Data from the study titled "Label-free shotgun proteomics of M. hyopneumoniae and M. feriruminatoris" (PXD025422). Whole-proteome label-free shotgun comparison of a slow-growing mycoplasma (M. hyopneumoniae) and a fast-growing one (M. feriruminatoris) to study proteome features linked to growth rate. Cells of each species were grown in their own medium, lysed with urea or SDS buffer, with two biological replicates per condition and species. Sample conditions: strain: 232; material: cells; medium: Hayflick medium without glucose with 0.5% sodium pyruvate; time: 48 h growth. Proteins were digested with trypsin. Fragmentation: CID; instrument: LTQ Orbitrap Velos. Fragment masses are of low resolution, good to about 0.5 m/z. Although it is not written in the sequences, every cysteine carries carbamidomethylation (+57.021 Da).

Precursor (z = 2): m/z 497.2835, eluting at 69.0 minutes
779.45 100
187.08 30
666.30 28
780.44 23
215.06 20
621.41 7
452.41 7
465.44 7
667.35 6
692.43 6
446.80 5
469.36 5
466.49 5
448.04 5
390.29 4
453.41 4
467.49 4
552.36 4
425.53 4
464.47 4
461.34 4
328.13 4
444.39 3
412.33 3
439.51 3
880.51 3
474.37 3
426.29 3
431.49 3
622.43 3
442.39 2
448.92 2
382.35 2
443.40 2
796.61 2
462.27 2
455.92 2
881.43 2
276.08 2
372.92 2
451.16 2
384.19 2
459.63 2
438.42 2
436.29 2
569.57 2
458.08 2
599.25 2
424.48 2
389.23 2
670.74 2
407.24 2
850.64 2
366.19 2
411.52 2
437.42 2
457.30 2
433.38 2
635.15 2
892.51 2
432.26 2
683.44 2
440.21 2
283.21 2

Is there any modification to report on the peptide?
No reportable modification.

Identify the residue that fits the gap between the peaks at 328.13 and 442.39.
The peaks are 114.26 apart, matching asparagine (N) with residue mass 114.04.

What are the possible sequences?
TLINYLEK - very high, 99%

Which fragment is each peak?
187.08 -> a2+ | 215.06 -> b2+ | 276.08 -> y2+ | 328.13 -> b3+ | 442.39 -> b4+ | 552.36 -> y4+ | 666.30 -> y5+ | 667.35 -> y5+ M+1 | 779.45 -> y6+ | 780.44 -> y6+ M+1

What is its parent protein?
ABC transporter ATP-binding protein (FEF30_01510, A0ABD4SVG9, Mesomycoplasma hyopneumoniae), residues 218 to 225 (shared; other genes: 1).

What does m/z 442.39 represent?
The signal at m/z 442.39 is annotated b4+: the first 4 residues (TLIN), charge 1+.

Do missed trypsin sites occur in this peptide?
The peptide contains none.